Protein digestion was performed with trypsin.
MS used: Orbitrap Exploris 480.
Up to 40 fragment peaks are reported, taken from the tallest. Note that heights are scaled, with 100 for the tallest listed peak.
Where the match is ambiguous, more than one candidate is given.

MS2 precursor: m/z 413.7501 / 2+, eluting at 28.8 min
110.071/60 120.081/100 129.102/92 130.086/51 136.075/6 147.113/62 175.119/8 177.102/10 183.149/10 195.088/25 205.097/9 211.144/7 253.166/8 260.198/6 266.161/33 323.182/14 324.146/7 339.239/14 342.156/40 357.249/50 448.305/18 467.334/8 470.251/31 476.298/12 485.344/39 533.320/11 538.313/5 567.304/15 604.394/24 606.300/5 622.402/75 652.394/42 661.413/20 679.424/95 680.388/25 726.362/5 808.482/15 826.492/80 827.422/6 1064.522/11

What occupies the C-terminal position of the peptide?
K (lysine).

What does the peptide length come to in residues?
7 amino acid residues.

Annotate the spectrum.
| m/z | ion |
|---|---|
| 120.081 | F immonium |
| 679.424 | y6 |
| 129.102 | y1-H2O |
| 826.492 | precursor |
| 622.402 | y5 |
| 147.113 | y1 |
| 110.071 | H immonium |
| 130.086 | y1-NH3 |
| 357.249 | y3 |
| 652.394 | a6 |
| 342.156 | b3 |
| 485.344 | y4 |
| 266.161 | int(HK) |
| 470.251 | b4 |
| 680.388 | b6 |
| 195.088 | int(GH) |
| 567.304 | b5 |
| 323.182 | int(GHK) |
| 339.239 | y3-H2O |
| 476.298 | int(HKPI) |
| 183.149 | int(PI-CO) |
| 177.102 | a2 |
| 205.097 | b2 |
| 467.334 | y4-H2O |
| 324.146 | b3-H2O |
| 211.144 | int(PI) |
| 260.198 | y2 |

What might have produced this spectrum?
- FGHKPIK [0.99]

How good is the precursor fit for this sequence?
With a calculated m/z of 413.7503, the error comes to -0.6 ppm.

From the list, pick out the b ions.
b2, b3, b4, b5 and b6.